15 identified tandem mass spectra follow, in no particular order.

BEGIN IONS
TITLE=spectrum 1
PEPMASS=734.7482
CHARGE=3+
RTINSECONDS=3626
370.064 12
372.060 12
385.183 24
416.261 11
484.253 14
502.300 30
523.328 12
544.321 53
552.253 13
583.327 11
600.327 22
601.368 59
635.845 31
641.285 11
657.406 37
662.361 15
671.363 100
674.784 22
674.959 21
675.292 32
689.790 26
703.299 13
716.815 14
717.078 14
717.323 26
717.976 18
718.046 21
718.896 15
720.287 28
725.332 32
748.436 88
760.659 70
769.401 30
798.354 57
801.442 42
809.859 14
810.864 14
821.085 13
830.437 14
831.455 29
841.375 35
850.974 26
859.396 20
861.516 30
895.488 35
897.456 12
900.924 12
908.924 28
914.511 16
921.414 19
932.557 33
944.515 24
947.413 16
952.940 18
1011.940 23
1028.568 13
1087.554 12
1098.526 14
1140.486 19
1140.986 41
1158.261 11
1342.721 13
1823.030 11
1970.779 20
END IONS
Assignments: 502.30 = y_5 | 601.37 = y_6 +V | 748.44 = y_7 +F | 861.52 = y_8 +L | 932.56 = y_9 +A | 831.46 = y_17^2+ | 895.49 = y_19^2+ +GA | 830.44 = b_9 | 523.33 = b_6-H2O
Best hit: VTVLGAGTMGAQLAALFVNAGLK
Posterior probability: 90%
Also possible: n/a
Modifications: none
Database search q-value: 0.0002
Residues the ladder does not order: V1-L4, G5-A6, G7-M9, G10-A14, N19-K23

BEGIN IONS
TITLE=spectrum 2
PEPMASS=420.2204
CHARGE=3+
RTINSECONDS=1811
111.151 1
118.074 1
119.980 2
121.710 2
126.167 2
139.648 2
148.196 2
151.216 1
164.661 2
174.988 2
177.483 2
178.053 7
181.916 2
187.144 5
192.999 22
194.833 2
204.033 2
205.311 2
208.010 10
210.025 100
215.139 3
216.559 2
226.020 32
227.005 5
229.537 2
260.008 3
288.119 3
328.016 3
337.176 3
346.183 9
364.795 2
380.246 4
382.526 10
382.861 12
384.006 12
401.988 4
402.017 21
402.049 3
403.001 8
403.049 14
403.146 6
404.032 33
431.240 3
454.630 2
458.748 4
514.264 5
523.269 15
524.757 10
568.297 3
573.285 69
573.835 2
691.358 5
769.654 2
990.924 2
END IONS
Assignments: 431.24 = y_3 +FHK | 691.36 = y_5 +PY | 346.18 = y_5^2+ | 524.76 = y_8^2+ +DIE | 573.29 = y_9^2+ +P | 382.53 = y_9^3+ | 568.30 = b_5 | 382.86 = y_9^3+ isotope
Best hit: IPDIEPYFHK
Posterior probability: 90%
Also possible: n/a
Modifications: none
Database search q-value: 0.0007
Residues the ladder does not order: D3-E5, P6-Y7, F8-K10

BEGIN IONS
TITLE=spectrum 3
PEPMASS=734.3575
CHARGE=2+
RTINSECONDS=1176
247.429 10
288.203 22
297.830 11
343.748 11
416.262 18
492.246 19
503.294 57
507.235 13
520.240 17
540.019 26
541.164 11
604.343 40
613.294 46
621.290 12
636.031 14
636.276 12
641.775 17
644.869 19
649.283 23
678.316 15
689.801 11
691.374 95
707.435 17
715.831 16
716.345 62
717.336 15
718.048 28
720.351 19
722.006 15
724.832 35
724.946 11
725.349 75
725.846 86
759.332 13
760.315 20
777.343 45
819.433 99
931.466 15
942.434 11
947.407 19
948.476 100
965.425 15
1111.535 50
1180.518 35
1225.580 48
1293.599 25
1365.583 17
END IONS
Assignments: 288.20 = y_2 +LR | 416.26 = y_3 +Q | 503.29 = y_4 +S | 604.34 = y_5 +T | 691.37 = y_6 +S | 819.43 = y_7 +Q | 948.48 = y_8 +E | 1111.54 = y_9 +Y | 1225.58 = y_10 +N | 613.29 = y_10^2+ | 520.24 = b_4 | 649.28 = b_5 +E | 777.34 = b_6 +Q | 965.43 = b_8 +ST | 1180.52 = b_10 +SQ | 1293.60 = b_11 +L | 759.33 = b_6-H2O | 760.32 = b_6-NH3 | 947.41 = b_8-H2O | 492.25 = a_4 | 621.29 = a_5 | 725.35 = precursor-H2O^2+ | 725.85 = precursor-NH3^2+
Best hit: IENYEQSTSQLR
Posterior probability: 99%
Also possible: n/a
Modifications: none
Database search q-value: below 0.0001
Residues the ladder does not order: I1-E2

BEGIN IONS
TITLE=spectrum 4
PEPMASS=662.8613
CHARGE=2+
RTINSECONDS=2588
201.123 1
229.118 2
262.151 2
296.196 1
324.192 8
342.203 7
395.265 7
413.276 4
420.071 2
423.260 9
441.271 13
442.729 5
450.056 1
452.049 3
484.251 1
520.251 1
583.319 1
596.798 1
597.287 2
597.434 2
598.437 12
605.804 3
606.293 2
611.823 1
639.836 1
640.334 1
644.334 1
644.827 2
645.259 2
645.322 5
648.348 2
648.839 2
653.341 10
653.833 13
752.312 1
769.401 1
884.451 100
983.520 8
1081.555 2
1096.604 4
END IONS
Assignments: 884.45 = y_7 | 442.73 = y_7^2+ | 983.52 = y_8 +V | 1096.60 = y_9 +L | 229.12 = b_2 +EV | 342.20 = b_3 +L | 441.27 = b_4 +V | 1081.56 = b_9 | 324.19 = b_3-H2O | 423.26 = b_4-H2O | 201.12 = a_2 | 413.28 = a_4
Best hit: EVLVPWEDLPK
Posterior probability: 90%
Also possible: n/a
Modifications: none
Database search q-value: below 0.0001
From protein: Conserved virulence factor B (cvfB, Q99U93)
Residues the ladder does not order: E1-V2, P5-L9, P10-K11

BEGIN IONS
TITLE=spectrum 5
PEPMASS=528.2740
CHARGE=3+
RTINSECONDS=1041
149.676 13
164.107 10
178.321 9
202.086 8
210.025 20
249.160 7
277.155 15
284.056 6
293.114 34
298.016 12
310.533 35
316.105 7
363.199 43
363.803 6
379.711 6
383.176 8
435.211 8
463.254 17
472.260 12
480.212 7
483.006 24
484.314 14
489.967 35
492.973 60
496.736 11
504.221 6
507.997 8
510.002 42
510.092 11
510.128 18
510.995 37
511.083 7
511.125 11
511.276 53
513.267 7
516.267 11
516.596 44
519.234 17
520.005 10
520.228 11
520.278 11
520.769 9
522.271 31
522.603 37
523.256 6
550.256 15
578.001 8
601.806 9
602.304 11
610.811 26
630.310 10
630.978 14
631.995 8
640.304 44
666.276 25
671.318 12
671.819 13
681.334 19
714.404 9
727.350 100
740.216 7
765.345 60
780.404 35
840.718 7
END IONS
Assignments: 363.20 = y_3 +STR | 640.30 = y_5 +NY | 435.21 = y_7^2+ +TQ | 550.26 = y_9^2+ +TE | 671.32 = y_11^2+ +LE | 484.31 = b_4 | 714.40 = b_6 +TE | 472.26 = b_8^2+ +TQ | 610.81 = b_10^2+ +NY | 463.25 = b_8-H2O^2+ | 520.28 = b_9-H2O^2+ | 520.77 = b_9-NH3^2+ | 601.81 = b_10-H2O^2+ | 602.30 = b_10-NH3^2+ | 522.27 = precursor-H2O^3+ | 522.60 = precursor-NH3^3+ | 671.82 = y_11^2+ isotope
Best hit: IKLETETQNYSTR
Posterior probability: 90%
Also possible: n/a
Modifications: none
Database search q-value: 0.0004
Residues the ladder does not order: I1-K2, L3-E4, T5-E6, T7-Q8, N9-Y10, S11-R13

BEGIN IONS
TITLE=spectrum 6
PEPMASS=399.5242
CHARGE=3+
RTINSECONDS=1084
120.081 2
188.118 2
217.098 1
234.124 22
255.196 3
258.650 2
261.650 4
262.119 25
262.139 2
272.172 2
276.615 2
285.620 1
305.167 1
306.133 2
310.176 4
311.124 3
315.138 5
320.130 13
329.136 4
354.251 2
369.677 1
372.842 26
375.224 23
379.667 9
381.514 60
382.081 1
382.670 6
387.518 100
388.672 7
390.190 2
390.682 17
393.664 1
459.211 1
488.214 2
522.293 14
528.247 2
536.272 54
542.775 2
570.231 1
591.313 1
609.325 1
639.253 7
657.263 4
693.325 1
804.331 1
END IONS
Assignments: 262.14 = y_2 +DK | 375.22 = y_3 +I | 188.12 = y_3^2+ | 522.29 = y_4 +F | 261.65 = y_4^2+ | 609.33 = y_5 +S | 305.17 = y_5^2+ | 591.31 = y_5-H2O | 570.23 = b_5-H2O | 285.62 = b_5-H2O^2+ | 657.26 = b_6-H2O | 329.14 = b_6-H2O^2+ | 804.33 = b_7-H2O | 459.21 = b_8-H2O^2+ | 120.08 = immonium F
Best hit: EGHYTSFIDK
Posterior probability: 90%
Also possible: n/a
Modifications: none
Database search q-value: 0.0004
From protein: Uncharacterized epimerase/dehydratase SAV0553 (SAV0553, Q99W56)
Residues the ladder does not order: E1-T5, D9-K10

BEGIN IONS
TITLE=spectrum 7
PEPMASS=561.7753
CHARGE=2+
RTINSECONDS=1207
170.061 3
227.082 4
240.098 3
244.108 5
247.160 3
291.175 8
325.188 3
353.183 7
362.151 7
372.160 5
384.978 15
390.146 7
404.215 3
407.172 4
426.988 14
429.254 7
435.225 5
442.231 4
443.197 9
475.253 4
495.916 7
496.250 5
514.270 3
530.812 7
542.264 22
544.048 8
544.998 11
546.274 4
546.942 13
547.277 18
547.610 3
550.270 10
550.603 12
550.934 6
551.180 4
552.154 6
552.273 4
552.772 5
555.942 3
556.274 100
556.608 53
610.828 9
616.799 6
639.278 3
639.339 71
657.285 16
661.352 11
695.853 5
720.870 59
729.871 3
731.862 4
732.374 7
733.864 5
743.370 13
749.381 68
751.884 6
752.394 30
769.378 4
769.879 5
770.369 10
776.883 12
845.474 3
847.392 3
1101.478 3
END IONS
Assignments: 657.29 = y_5 | 770.37 = y_6 +L | 442.23 = y_7^2+ +I | 240.10 = b_2 +[-17.0265]-QQ | 353.18 = b_3 +I | 847.39 = b_7 | 639.28 = y_5-H2O | 325.19 = a_3 | 552.77 = precursor-H2O^2+
Best hit: [-17.0265]-QQILDEHEK
Posterior probability: 90%
Also possible: n/a
Modifications: cyclisation to pyroglutamate on the N-terminus
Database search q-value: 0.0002
Residues the ladder does not order: Q1-Q2, D5-H7, E8-K9

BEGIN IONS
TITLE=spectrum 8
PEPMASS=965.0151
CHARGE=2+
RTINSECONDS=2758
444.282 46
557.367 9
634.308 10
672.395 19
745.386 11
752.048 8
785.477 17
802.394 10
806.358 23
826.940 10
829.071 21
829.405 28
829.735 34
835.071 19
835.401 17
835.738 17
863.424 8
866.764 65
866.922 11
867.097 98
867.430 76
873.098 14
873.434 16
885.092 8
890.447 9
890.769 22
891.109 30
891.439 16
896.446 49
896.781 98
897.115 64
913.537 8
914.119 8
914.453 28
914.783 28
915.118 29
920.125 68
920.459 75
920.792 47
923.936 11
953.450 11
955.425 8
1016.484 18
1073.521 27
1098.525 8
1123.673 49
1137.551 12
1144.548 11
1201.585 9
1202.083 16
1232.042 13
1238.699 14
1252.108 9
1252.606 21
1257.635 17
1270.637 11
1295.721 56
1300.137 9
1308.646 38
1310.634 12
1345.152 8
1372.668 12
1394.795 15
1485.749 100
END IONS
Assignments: 444.28 = y_4 | 557.37 = y_5 +I | 672.40 = y_6 +D | 785.48 = y_7 +I | 913.54 = y_8 +Q | 1123.67 = y_10 +PL | 1238.70 = y_11 +D | 1295.72 = y_12 +G | 1394.80 = y_13 +V | 826.94 = y_15^2+ +EE | 634.31 = b_5 | 806.36 = b_7 +GD | 1016.48 = b_9 +PL | 1144.55 = b_10 +Q | 1257.64 = b_11 +I | 1372.67 = b_12 +D | 1485.75 = b_13 +I
Best hit: YIEEVGDPLQIDIPISK
Posterior probability: 99%
Also possible: n/a
Modifications: none
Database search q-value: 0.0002
From protein: Phosphoglucomutase (pgcA, Q99RE2)
Residues the ladder does not order: Y1-I2, P8-L9, P14-K17

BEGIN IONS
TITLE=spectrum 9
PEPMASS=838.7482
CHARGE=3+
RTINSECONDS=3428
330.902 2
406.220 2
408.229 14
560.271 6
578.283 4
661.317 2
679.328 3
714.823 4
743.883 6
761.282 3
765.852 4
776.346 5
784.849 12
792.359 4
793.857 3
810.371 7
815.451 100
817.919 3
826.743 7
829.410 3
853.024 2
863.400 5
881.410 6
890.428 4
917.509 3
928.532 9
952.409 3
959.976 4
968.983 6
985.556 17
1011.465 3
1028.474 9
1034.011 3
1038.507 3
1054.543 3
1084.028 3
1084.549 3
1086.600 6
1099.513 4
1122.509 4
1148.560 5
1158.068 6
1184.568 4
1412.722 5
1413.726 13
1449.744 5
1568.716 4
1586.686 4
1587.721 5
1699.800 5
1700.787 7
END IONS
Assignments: 815.45 = y_7 | 408.23 = y_7^2+ | 928.53 = y_8 +I | 985.56 = y_9 +G | 1086.60 = y_10 +T | 743.88 = y_14^2+ | 968.98 = y_18^2+ | 578.28 = b_5 | 679.33 = b_6 +T | 810.37 = b_7 +M | 881.41 = b_8 +A | 1028.47 = b_9 +F | 1099.51 = b_10 +A | 1586.69 = b_15 | 1699.80 = b_16 +I | 959.98 = y_18-H2O^2+ | 1034.01 = y_19-NH3^2+ | 1084.03 = y_20-H2O^2+ | 1148.56 = y_21-H2O^2+ | 560.27 = b_5-H2O | 661.32 = b_6-H2O | 792.36 = b_7-H2O | 863.40 = b_8-H2O
Best hit: SLETFTMAFAEEATGIPESELIK
Posterior probability: 90%
Also possible: n/a
Modifications: none
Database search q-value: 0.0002
From protein: Putative formate dehydrogenase SAV2309 (SAV2309, Q931G2)
Residues the ladder does not order: S1-F5, E11-A13, P17-K23

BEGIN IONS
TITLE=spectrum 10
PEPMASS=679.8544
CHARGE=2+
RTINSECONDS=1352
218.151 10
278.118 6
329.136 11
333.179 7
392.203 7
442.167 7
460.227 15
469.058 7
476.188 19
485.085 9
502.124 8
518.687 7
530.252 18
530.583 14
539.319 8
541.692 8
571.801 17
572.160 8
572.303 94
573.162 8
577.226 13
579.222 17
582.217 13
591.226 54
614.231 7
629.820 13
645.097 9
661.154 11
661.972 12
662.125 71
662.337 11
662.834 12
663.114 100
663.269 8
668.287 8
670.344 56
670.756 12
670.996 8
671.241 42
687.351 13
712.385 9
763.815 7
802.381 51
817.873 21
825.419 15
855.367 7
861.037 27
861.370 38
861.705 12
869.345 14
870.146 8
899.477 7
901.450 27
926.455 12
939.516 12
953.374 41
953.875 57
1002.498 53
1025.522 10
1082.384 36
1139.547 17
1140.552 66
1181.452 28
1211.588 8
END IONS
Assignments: 460.23 = y_4 | 687.35 = y_6 +NL | 802.38 = y_7 +D | 901.45 = y_8 +V | 1002.50 = y_9 +T | 899.48 = b_9 | 539.32 = b_6-H2O
Best hit: IGSVTVDNLNNGR
Posterior probability: 90%
Also possible: n/a
Modifications: none
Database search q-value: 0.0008
Residues the ladder does not order: I1-V4, N8-L9, N10-R13

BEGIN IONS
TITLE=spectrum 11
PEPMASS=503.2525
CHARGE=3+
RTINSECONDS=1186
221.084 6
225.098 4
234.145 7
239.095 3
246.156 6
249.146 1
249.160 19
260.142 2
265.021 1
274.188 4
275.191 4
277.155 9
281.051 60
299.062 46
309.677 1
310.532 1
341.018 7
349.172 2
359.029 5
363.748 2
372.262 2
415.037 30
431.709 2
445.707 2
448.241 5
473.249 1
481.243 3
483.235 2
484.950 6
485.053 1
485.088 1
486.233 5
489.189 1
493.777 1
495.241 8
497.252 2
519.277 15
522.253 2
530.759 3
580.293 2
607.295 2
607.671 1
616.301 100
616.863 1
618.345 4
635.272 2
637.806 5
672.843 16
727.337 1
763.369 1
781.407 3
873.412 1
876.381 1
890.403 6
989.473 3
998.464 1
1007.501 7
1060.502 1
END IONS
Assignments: 234.15 = y_2 +SK | 349.17 = y_3 +D | 448.24 = y_4 +V | 519.28 = y_5 +A | 260.14 = y_5^2+ | 618.35 = y_6 +V | 309.68 = y_6^2+ | 781.41 = y_7 +Y | 1007.50 = y_9 +PE | 616.30 = y_11^2+ +SH | 672.84 = y_12^2+ +L | 277.16 = b_2 +YL | 727.34 = b_6 | 890.40 = b_7 +Y | 445.71 = b_7^2+ | 989.47 = b_8 +V | 495.24 = b_8^2+ | 1060.50 = b_9 +A | 530.76 = b_9^2+ | 580.29 = b_10^2+ +V | 637.81 = b_11^2+ +D | 607.30 = y_11-H2O^2+ | 483.24 = b_4-H2O | 486.23 = b_8-H2O^2+ | 249.16 = a_2 | 497.25 = precursor-H2O^3+ | 225.10 = internal-SH
Best hit: YLSHPEYVAVDSK
Posterior probability: 99%
Also possible: n/a
Modifications: none
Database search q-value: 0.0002
Residues the ladder does not order: S3-H4, P5-E6, S12-K13

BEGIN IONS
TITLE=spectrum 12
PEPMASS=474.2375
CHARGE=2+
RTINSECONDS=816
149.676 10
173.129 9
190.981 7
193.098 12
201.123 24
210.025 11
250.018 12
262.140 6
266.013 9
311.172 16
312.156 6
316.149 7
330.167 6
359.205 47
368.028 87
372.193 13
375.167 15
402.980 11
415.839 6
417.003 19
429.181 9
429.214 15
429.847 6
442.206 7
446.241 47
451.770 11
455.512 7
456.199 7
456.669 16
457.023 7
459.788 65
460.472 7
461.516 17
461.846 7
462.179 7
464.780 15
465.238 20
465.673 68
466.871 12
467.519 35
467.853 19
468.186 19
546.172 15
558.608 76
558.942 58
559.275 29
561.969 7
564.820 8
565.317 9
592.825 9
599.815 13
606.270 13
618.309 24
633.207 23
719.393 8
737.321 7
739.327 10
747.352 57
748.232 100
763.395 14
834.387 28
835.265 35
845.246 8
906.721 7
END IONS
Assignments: 262.14 = y_2 +DK | 618.31 = y_5 +LEN | 747.35 = y_6 +E | 834.39 = y_7 +S | 201.12 = b_2 +IS | 330.17 = b_3 +E | 312.16 = b_3-H2O | 173.13 = a_2
Best hit: ISELENDK
Posterior probability: 90%
Also possible: n/a
Modifications: none
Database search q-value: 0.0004
From protein: ATP-dependent Clp protease ATP-binding subunit ClpL (clpL, Q99R88)
Residues the ladder does not order: L4-N6, D7-K8

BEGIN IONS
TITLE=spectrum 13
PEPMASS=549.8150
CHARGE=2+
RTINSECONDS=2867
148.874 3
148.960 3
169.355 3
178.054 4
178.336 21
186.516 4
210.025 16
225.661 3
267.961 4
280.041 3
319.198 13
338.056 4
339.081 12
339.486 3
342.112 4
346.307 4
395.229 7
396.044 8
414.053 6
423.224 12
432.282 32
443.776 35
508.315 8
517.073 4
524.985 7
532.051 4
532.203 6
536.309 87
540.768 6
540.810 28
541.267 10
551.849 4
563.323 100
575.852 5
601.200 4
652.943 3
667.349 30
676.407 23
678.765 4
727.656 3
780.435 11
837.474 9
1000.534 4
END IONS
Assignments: 319.20 = y_3 +TAK | 432.28 = y_4 +L | 563.32 = y_5 +M | 676.41 = y_6 +I | 443.78 = y_8^2+ +PI | 423.22 = b_4 | 536.31 = b_5 +I | 667.35 = b_6 +M | 780.44 = b_7 +L | 395.23 = a_4 | 508.32 = a_5 | 540.81 = precursor-H2O^2+
Best hit: [-17.0265]-QTPIIMLTAK
Posterior probability: 99%
Also possible: n/a
Modifications: cyclisation to pyroglutamate on the N-terminus
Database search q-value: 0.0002
Residues the ladder does not order: Q1-T2, P3-I4, T8-K10

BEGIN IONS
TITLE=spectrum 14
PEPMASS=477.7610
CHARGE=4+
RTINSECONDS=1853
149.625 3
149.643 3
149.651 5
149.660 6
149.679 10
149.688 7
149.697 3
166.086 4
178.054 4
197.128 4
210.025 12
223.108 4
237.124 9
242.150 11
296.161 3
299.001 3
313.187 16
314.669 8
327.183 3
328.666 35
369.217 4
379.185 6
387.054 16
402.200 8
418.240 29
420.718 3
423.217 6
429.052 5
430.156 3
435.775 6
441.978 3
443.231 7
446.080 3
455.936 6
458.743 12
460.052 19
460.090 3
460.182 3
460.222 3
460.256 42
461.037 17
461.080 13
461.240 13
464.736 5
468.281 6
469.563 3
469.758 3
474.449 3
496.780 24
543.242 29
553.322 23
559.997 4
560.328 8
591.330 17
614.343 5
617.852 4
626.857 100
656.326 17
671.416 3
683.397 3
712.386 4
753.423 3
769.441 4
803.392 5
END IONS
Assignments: 496.78 = y_9^2+ | 553.32 = y_10^2+ +I | 369.22 = y_10^3+ | 626.86 = y_11^2+ +F | 418.24 = y_11^3+ | 683.40 = y_12^2+ +I | 455.94 = y_12^3+ | 560.00 = y_15^3+ +AQI | 430.16 = b_4 | 543.24 = b_5 +I | 656.33 = b_6 +I | 803.39 = b_7 +F | 617.85 = y_11-H2O^2+ | 313.19 = internal-AQI | 560.33 = y_15^3+ isotope
Best hit: DDAQIIFIDTPGIHKPK
Posterior probability: 90%
Also possible: n/a
Modifications: none
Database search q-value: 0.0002
From protein: GTPase Era (era, P64084)
Residues the ladder does not order: A3-Q4, D9-K17

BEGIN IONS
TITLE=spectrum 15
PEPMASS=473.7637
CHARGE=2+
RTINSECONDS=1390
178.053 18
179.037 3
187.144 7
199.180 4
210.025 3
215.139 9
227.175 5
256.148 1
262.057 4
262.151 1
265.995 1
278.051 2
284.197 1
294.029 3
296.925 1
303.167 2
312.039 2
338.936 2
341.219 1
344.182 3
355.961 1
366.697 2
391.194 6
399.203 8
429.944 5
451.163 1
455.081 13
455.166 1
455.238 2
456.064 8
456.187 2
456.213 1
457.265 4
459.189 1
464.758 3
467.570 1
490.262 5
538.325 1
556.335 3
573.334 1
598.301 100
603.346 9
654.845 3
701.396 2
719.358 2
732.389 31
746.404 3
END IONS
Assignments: 262.15 = y_2 +SR | 391.19 = y_3 +E | 490.26 = y_4 +V | 603.35 = y_5 +L | 732.39 = y_6 +E | 366.70 = y_6^2+ | 215.14 = b_2 +TL | 344.18 = b_3 +E | 457.27 = b_4 +L | 556.34 = b_5 +V | 538.33 = b_5-H2O | 187.14 = a_2 | 464.76 = precursor-H2O^2+
Best hit: TLELVESR
Posterior probability: 99%
Also possible: n/a
Modifications: none
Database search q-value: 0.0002
Residues the ladder does not order: T1-L2, S7-R8

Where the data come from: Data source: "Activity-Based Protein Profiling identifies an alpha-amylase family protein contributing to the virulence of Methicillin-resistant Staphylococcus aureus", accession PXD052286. organism=Staphylococcus aureus. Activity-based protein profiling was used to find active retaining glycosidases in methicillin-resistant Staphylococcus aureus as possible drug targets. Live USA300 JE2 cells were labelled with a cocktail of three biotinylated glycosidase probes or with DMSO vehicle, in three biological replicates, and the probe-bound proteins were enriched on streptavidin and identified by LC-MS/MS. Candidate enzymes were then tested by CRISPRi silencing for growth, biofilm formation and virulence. Live cells labelled with biotinylated probes (2 µM) or DMSO, lysed in RIPA, streptavidin enrichment, on-bead trypsin digestion, C18 cleanup; nanoLC C18 60 min gradient, Orbitrap Exploris 480 DDA Top20; Proteome Discoverer 2.5. Experimental condition: strain: USA300 JE2; material: cells; medium: tryptic soy agar with 100 mM MgCl2; time: 24 h growth; extract: streptavidin enrichment of probe-labelled proteins. Digest: trypsin. Fragmentation method: CID.